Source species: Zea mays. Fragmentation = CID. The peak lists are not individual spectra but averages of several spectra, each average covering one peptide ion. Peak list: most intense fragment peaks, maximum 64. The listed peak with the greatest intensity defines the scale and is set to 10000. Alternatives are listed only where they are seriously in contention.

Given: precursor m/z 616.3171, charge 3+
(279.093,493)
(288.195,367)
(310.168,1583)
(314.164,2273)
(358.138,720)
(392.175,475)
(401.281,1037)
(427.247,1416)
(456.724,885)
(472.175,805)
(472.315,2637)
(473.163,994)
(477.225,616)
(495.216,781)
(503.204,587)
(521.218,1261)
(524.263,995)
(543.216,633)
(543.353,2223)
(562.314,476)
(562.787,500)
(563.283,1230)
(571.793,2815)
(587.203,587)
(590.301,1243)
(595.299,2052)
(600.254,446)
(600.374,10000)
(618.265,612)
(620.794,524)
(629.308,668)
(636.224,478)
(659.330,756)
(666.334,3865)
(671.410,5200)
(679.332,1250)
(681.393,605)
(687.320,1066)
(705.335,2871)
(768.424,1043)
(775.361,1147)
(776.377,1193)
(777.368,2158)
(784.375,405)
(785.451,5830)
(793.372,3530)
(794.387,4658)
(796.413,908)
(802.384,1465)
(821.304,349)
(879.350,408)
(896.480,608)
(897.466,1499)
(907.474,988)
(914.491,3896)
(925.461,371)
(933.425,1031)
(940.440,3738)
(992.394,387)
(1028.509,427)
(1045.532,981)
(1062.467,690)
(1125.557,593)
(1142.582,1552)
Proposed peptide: AIELYDPMENAGAALIR
How sure: near certain
Not ruled out: -
Mods: none
Intensity explained: 61%
Bonds covered: 12 of 16
Order not shown by the fragments: A1-E3, L15-R17
Peak labels:
279.093,int YD
314.164,b(3)
358.138,int PME
392.175,int LYD
401.281,y(3)
427.247,b(4)
472.175,int PMEN
472.315,y(4)
473.163,int DPME
521.218,int ELYD
543.216,int PMENA
543.353,y(5)
562.787,y(11)-H2O^2
563.283,y(11)-NH3^2
571.793,y(11)^2
600.374,y(6)
620.794,y(12)-NH3^2
629.308,y(12)^2
671.410,y(7)
687.320,b(6)-H2O
705.335,b(6)
768.424,y(8)-NH3
784.375,b(7)-H2O
785.451,y(8)
802.384,b(7)
896.480,y(9)-H2O
897.466,y(9)-NH3
914.491,y(9)
933.425,b(8)
1028.509,y(10)-NH3
1045.532,y(10)
1062.467,b(9)
1125.557,y(11)-NH3
1142.582,y(11)